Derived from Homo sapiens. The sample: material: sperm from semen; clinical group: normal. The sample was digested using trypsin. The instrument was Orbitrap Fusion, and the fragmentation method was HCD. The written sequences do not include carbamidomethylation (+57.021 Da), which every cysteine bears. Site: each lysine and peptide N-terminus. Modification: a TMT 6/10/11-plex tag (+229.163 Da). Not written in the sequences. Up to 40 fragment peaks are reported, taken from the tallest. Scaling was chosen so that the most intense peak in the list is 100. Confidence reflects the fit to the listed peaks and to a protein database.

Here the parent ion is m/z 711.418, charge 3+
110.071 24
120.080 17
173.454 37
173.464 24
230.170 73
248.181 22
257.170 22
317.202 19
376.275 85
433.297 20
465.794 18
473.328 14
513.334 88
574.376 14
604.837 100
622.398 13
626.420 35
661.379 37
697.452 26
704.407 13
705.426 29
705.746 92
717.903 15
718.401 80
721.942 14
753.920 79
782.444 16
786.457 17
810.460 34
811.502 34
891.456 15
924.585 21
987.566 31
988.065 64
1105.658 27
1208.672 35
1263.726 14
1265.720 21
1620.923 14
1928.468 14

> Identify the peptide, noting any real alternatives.
#1 KSQQYDLNALHK - 99%

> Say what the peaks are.
immonium H 110.07 | intact tag 230.17 | y2 2+ 257.17 | y1 376.28 | b4 2+ 465.79 | y2 513.33 | b6 2+ 604.84 | y3 626.42 | b7 2+ 661.38 | y4 697.45 | prec-NH3 3+ 705.75 | b8 2+ 718.40 | b9 2+ 753.92 | b10 2+ 810.46 | y5 811.50 | y6 924.59 | b6 1208.67

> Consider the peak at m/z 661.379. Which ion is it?
The ion b7 2+ gives the peak at m/z 661.379; it corresponds to the first 7 residues (KSQQYDL), charge 2+.

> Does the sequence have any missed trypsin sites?
Missed sites: 1, after K1.

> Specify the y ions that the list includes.
y1, y2, y3, y4, y5 and y6.